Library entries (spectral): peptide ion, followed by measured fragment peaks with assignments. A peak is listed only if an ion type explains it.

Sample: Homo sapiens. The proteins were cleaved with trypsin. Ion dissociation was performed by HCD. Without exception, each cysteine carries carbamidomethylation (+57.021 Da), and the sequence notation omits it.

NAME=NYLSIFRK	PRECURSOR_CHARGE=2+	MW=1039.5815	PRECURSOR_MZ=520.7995
  250.119 Th / 100 = a2
  763.483 Th / 96 = y6
  650.399 Th / 94 = y5
  136.076 Th / 50 = imm. Y
  129.103 Th / 30 = y1-18
  278.114 Th / 29 = b2
  173.129 Th / 24 = int. LS-28
  391.198 Th / 17 = b3
  563.366 Th / 15 = y4
  120.081 Th / 10 = imm. F
  450.283 Th / 10 = y3
  147.113 Th / 9 = y1
  201.124 Th / 9 = int. LS
  746.458 Th / 9 = y6-17
  633.371 Th / 6 = y5-17
  130.087 Th / 6 = y1-17
  261.088 Th / 5 = b2-17
  433.257 Th / 5 = y3-17
  745.470 Th / 5 = y6-18
  504.294 Th / 4 = int. SIFR
Confidence: 0.99